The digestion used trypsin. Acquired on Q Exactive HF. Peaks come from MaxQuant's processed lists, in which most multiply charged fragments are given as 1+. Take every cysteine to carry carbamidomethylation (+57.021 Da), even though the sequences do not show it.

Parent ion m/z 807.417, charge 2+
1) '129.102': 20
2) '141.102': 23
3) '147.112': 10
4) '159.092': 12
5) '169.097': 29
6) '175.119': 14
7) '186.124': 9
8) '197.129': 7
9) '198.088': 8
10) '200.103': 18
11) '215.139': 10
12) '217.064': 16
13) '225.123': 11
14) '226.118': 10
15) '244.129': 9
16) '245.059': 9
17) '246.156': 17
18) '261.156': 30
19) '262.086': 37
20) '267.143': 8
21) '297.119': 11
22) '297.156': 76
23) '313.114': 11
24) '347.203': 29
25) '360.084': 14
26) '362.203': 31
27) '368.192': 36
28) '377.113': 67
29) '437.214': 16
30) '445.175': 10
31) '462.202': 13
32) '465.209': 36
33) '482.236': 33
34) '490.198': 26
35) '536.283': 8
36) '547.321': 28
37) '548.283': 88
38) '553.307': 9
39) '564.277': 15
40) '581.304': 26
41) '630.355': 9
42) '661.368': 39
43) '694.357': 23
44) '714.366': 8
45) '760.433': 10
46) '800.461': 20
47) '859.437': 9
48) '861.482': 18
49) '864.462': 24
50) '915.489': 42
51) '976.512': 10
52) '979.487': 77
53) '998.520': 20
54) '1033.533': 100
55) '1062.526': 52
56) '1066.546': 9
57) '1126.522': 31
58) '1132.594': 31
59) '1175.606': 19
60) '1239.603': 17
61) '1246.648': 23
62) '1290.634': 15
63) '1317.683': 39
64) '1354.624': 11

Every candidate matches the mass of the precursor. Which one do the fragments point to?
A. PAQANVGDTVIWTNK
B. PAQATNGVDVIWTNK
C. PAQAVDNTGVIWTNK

A fits best.

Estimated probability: 99%
Labelled peaks:
129.10 → y1-H2O
141.10 → a2
147.11 → y1
159.09 → immonium W
169.10 → b2
200.10 → int(AQ)
244.13 → y2-NH3
261.16 → y2
297.16 → b3
362.20 → y3
368.19 → b4
465.21 → b5-NH3
482.24 → b5
548.28 → y4
553.31 → a6
564.28 → b6-NH3
581.30 → b6
661.37 → y5
714.37 → y13-H2O^2
760.43 → y6
861.48 → y7
976.51 → y8
1033.53 → y9
1066.55 → b11
1132.59 → y10
1246.65 → y11
1317.68 → y12